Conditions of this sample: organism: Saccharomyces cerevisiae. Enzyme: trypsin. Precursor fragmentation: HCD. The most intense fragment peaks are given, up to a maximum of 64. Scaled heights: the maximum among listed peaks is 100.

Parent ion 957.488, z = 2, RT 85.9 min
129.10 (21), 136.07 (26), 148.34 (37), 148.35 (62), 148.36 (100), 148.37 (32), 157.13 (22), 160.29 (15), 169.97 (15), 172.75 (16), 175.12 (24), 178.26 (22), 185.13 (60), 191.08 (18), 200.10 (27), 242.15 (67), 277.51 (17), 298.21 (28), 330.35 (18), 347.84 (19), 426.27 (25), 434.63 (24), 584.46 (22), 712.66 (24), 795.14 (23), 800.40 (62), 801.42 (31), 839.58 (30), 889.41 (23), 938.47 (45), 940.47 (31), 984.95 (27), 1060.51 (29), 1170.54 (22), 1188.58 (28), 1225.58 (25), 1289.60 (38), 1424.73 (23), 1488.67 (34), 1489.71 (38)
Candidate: AILQAQTETGTPFM(+15.99)VYK (confidence 85%)
Calculated mass: 1912.9605 Da; Share of listed intensity explained: 32%; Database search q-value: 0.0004; Termini: one end was not made by the enzyme
Peak labels:
800.40	y6
1188.58	y10
1289.60	y11
1488.67	y13
185.13	b2
298.21	b3
426.27	b4
129.10	y1-H2O
940.47	y8-H2O
1170.54	y10-H2O
157.13	a2
136.07	imm Y